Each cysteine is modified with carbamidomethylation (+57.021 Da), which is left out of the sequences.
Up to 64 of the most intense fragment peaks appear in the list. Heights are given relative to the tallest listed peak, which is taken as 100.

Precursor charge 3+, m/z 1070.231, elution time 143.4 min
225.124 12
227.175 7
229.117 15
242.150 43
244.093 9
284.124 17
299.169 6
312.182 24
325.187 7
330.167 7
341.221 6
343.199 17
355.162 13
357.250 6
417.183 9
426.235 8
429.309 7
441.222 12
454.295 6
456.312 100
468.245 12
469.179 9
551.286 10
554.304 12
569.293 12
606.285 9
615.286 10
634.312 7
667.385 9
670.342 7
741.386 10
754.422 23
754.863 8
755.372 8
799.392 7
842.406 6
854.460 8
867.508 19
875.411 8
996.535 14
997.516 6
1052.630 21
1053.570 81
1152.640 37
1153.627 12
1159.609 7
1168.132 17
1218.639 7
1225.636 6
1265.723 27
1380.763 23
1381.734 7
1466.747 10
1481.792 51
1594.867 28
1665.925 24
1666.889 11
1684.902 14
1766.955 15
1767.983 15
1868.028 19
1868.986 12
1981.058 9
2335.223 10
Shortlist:
#1 IQTTNNTTPADALTTAITDLVGELSLLEHR, 99%
PTMs: none; Theoretical neutral mass: 3207.6623 Da; Intensity explained: 64%; Bond coverage: 21 of 29; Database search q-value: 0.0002; From protein: Probable DNA-directed RNA polymerase II subunit RPB11 (rpb-11, Q9XVH6); Residues: 74-103; Neutral mass: 3207.671 Da; Residues the ladder does not order: I1-Q2, T4-T7, P9-A12, H29-R30
Peaks accounted for: 225.12 = b2-NH3 | 227.18 = int LL | 229.12 = int DL | 242.15 = b2 | 284.12 = int PAD | 312.18 = y2 | 325.19 = b3-H2O | 330.17 = int ITD | 343.20 = b3 | 355.16 = int PADA | 426.24 = b4-H2O | 441.22 = y3 | 468.25 = int PADAL | 554.30 = y4 | 569.29 = int PADALT | 667.39 = y5 | 754.42 = y6 | 755.37 = b7-H2O | 867.51 = y7 | 996.54 = y8 | 1053.57 = y9 | 1152.64 = y10 | 1159.61 = y22-NH3^2 | 1168.13 = y22^2 | 1218.64 = y23^2 | 1265.72 = y11 | 1380.76 = y12 | 1481.79 = y13 | 1594.87 = y14 | 1665.93 = y15 | 1766.96 = y16 | 1868.03 = y17 | 1981.06 = y18 | 2335.22 = y22

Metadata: Species in the dataset: Caenorhabditis elegans and Homo sapiens. The proteins were cleaved with trypsin. The instrument was Q Exactive HF, and the fragmentation method was HCD.